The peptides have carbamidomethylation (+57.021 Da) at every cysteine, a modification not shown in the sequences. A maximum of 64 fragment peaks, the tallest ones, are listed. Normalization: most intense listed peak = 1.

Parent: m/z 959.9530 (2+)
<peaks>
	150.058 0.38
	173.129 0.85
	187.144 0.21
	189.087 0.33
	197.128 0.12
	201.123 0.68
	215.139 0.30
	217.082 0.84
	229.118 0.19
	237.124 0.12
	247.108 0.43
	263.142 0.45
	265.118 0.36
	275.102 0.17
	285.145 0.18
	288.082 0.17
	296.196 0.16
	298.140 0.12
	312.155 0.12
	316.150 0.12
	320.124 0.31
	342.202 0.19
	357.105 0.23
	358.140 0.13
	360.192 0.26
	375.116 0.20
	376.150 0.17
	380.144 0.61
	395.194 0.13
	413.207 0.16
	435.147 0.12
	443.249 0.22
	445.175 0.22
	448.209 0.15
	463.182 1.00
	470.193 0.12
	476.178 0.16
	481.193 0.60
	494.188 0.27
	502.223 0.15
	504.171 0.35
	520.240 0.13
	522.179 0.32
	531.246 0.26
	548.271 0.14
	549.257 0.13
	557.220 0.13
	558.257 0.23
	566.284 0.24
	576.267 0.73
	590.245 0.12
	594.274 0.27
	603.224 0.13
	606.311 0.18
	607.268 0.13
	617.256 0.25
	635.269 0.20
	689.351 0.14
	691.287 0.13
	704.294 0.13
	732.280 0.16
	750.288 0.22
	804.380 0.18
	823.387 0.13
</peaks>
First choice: SEYTLIDISDDGFLSLM
ID confidence: 90%
Modified residues: none
Calculated monoisotopic mass: 1917.8918 Da
Error: -0.2 ppm
Intensity explained: 43%
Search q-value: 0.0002
Organism: Madurella mycetomatis
Specificity: one end was not made by the enzyme
Stretches of unproven order: S1-E2, I6-S15
Peak annotations: 150.058 y1, 263.142 y2, 217.082 b2, 380.144 b3, 481.193 b4, 594.274 b5, 463.182 b4-H2O, 576.267 b5-H2O, 689.351 b6-H2O, 804.380 b7-H2O, 189.087 a2, 566.284 a5, 288.082 internal DDG, 298.140 internal DIS-H2O, 316.150 internal DIS, 320.124 internal DGF, 342.202 internal LID, 375.116 internal SDDG, 435.147 internal DDGF, 443.249 internal TLID

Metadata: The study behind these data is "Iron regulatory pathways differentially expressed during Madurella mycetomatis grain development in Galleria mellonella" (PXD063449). Organism(s): Madurella mycetomatis. Experimental condition: strain: MM55; material: mycelia; treatment: iron limitation; time: 7 days; medium: iron-deplete yeast nitrogen base with glucose and glutamine, pH 6.5; extract: SDS lysate, FASP tryptic digest. The proteins had been digested by trypsin. Fragmentation: HCD; instrument: Q Exactive.